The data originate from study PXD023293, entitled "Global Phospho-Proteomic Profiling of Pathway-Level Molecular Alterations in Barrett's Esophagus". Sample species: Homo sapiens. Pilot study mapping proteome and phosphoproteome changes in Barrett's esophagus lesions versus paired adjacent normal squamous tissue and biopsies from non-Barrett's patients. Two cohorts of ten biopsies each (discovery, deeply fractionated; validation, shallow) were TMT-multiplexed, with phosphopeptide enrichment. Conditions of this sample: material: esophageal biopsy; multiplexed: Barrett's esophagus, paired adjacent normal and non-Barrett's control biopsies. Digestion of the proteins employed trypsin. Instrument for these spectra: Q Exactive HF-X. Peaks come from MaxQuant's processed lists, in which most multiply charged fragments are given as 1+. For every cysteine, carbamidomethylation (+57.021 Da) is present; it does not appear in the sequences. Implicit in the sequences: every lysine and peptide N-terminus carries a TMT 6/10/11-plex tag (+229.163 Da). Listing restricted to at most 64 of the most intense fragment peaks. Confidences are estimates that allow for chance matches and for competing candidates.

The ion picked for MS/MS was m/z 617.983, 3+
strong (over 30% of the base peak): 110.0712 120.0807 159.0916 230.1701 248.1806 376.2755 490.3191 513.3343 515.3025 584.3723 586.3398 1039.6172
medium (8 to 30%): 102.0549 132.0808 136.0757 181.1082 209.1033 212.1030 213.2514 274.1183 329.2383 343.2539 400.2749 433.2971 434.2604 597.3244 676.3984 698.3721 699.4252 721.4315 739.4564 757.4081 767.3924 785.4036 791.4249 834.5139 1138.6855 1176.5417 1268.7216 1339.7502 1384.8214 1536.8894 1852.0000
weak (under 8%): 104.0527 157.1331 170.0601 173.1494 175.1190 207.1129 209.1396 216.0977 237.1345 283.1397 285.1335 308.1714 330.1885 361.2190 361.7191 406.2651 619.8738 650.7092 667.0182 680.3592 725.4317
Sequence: GFYTSFEDWGGK, probability 0.99
Formula: C82[13C]8H124N16[15N]2O24 | Theoretical neutral mass: 1850.9245 Da | Intensity explained: 44% | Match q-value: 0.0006 | Protein match: Beta/gamma crystallin domain-containing protein 1 (CRYBG1, Q9Y4K1) | Protein positions: 1790-1801 | Organism: Homo sapiens | Precursor neutral mass: 1850.927 Da | Residues the ladder does not order: G1-F2, F6-E7
Explained peaks: 490.3191 = y3, 230.1701 = intact tag, 159.0916 = W immonium, 120.0807 = F immonium, 376.2755 = y1, 785.4036 = b5, 433.2971 = y2, 767.3924 = b5-H2O, 1176.5417 = b8, 434.2604 = b2, 597.3244 = b3, 136.0757 = Y immonium, 676.3984 = y4, 698.3721 = b4, 791.4249 = y5, 757.4081 = a5, 102.0549 = E immonium, 680.3592 = b4-H2O, 330.1885 = y4-NH3++, 406.2651 = a2